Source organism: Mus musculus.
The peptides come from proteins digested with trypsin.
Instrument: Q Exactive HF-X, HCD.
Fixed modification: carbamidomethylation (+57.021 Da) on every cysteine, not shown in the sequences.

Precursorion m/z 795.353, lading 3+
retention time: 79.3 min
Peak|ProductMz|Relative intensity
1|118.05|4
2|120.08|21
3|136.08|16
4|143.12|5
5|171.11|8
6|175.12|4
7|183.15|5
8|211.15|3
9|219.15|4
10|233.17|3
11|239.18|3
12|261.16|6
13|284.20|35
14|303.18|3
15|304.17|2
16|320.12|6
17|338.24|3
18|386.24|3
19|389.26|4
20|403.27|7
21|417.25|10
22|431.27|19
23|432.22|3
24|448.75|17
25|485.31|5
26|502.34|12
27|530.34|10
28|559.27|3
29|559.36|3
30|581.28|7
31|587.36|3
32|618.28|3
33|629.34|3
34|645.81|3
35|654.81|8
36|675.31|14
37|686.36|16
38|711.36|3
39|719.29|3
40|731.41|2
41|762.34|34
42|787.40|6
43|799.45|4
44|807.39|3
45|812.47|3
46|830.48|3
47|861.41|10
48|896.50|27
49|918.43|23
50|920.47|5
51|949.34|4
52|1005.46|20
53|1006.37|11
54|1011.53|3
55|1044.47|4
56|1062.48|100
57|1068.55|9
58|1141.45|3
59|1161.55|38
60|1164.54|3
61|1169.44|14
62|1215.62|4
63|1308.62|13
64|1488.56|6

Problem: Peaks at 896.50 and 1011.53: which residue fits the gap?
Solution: A residue mass of 115.03, that of aspartate (D), matches the observed gap of 115.03.

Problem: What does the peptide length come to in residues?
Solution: The peptide has 21 residues.

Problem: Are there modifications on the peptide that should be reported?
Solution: No modifications to list.

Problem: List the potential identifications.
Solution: {"RCELCDDGYFGDPLGSNGPVR": 0.99}

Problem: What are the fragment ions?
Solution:
896.50 → y9+
120.08 → imm. F
448.75 → y9++
136.08 → imm. Y
686.36 → y7+
1169.44 → b9+
1006.37 → b8+
1068.55 → y11+
1488.56 → b12+
320.12 → int FGD
799.45 → y8+
175.12 → y1+
949.34 → b7+
1215.62 → y12+
1011.53 → y10+
559.27 → b4+
719.29 → b5+

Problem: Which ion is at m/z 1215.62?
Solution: m/z 1215.62 is due to y12+, that is, the last 12 residues (FGDPLGSNGPVR), charge 1+.

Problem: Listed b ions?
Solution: b4, b5, b7, b8, b9 and b12.

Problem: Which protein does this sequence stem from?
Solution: Laminin subunit gamma-1 (Lamc1, P02468), residues 801 to 821.

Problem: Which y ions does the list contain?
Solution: y1, y7, y8, y9, y10, y11 and y12.